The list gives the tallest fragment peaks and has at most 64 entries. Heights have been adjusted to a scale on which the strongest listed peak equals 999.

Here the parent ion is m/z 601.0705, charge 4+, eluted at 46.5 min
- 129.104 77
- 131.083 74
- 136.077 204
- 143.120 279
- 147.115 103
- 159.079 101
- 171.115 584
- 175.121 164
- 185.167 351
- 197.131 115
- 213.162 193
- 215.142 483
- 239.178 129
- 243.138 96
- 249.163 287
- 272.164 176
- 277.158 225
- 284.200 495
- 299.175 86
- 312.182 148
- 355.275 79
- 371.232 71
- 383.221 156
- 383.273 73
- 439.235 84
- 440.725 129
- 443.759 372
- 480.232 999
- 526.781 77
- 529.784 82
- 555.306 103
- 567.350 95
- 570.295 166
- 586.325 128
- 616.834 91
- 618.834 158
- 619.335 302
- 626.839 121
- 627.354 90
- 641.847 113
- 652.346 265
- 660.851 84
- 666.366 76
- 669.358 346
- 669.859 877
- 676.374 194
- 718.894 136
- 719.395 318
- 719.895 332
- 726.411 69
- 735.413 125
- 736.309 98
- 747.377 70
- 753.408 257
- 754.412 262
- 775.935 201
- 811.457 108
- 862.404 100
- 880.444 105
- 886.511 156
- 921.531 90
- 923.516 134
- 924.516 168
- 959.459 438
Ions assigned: immonium Y (136.077); y1 (175.121); a2 (249.163); b2 (277.158); y2 (312.182); y7++ (443.759); y9++ (529.784); y10++ (586.325); y11-NH3++ (641.847); y13-H2O++ (726.411); y13++ (735.413); y14-H2O++ (775.935); y7 (886.511)
Plausible peptides:
- YLAESGDPVGLQIGDPHQVIHR, probability 90%
Modified residues: none | Formula: C106H165N31O33 | Theoretical neutral mass: 2400.2186 Da | Matched intensity: 18% | Bond coverage: 7 of 21 | Taxon: Leuconostoc gelidum

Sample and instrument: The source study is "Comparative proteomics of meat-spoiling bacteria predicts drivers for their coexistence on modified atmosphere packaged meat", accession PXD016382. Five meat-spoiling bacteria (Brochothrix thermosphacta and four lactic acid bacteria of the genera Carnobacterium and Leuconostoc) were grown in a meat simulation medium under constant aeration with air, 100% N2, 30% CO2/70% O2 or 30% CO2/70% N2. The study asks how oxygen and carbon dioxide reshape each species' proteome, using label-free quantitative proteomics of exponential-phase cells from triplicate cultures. The sample: material: bacterial cells; medium: meat simulation medium; time: exponential growth phase. Proteins were digested with trypsin. MS/MS on Q Exactive HF-X, fragmentation by HCD.